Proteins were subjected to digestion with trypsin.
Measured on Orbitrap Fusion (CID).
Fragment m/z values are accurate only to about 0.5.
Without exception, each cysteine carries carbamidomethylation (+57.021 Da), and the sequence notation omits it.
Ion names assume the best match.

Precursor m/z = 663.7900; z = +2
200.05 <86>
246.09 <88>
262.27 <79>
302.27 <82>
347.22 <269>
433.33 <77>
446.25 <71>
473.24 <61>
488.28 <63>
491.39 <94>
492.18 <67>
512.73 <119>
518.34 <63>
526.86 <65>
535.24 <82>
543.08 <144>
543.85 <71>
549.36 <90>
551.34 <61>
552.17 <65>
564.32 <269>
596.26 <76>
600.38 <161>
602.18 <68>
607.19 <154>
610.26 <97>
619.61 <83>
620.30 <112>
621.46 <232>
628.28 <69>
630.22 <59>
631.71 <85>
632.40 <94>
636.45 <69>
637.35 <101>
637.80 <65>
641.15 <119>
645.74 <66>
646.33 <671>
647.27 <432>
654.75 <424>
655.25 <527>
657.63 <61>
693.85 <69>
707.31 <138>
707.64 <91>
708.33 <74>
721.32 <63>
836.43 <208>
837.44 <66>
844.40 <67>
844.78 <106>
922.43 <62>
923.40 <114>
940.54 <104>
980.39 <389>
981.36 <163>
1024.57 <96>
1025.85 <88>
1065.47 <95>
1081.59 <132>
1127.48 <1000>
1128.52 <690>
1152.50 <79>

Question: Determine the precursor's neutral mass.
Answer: From (m/z − 1.00728) × 2 we get 1325.565 Da.

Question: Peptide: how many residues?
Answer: 12 amino acid residues.

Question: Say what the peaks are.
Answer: 262.27 y_2; 707.31 y_6; 836.43 y_7; 923.40 y_8; 980.39 y_9; 1127.48 y_10; 564.32 y_10(2+); 628.28 y_11(2+); 200.05 b_2; 347.22 b_3; 620.30 b_6; 721.32 b_7; 1065.47 b_10; 602.18 b_6-H2O; 1152.50 a_11; 491.39 y_4 or b_5; 655.25 precursor-H2O(2+); 837.44 y_7+i; 981.36 y_9+i; 1128.52 y_10+i

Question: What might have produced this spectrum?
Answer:
#1 AQFGSETDTQDK [99%]